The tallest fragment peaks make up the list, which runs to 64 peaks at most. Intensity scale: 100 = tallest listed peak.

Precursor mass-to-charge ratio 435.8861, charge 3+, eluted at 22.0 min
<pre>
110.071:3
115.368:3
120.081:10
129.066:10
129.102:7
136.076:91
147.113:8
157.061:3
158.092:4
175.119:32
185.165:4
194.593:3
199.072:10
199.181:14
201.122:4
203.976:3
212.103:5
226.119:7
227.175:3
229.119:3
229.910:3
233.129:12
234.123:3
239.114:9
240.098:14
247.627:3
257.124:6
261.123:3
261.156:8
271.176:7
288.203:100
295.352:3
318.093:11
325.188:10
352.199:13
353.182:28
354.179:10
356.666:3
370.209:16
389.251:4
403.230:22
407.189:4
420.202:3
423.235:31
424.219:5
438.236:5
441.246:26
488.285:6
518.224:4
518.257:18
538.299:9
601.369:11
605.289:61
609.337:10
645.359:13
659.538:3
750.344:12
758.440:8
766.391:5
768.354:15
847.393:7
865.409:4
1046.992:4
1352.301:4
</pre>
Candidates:
1) QQLAPYSDDLR (0.99)
PTMs: none
Theoretical neutral mass: 1304.6361 Da
Mass error: +0.3 ppm
Explained intensity: 72%
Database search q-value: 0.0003
Protein match: Apolipoprotein A-I (APOA1, P15497)
Species: Bos taurus
Order not shown by the fragments: none
Peak labels:
y(1) 175.119
y(2) 288.203
y(3) 403.230
y(4) 518.257
y(5) 605.289
y(6) 768.354
y(7) 865.409
b(2) 257.124
b(3) 370.209
b(4) 441.246
b(5) 538.299
y(1)-NH3 158.092
y(2)-NH3 271.176
y(6)-H2O 750.344
y(7)-H2O 847.393
b(2)-H2O 239.114
b(2)-NH3 240.098
b(3)-H2O 352.199
b(3)-NH3 353.182
b(4)-H2O 423.235
b(4)-NH3 424.219
internal DL-CO 201.122
internal DL 229.119
internal PY-CO 233.129
internal PY 261.123
internal SDD 318.093
imm Y 136.076

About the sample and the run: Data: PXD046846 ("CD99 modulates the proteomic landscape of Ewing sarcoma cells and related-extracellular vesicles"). Organism: Homo sapiens. Sample details: strain: TC-71; material: extracellular vesicles from cell culture medium; health: Ewing sarcoma; medium: IMDM with 10% vesicle-depleted fetal bovine serum; time: 24 h conditioning; extract: RIPA lysate, tryptic digest. Proteins were digested with trypsin. Instrument of acquisition: Q Exactive.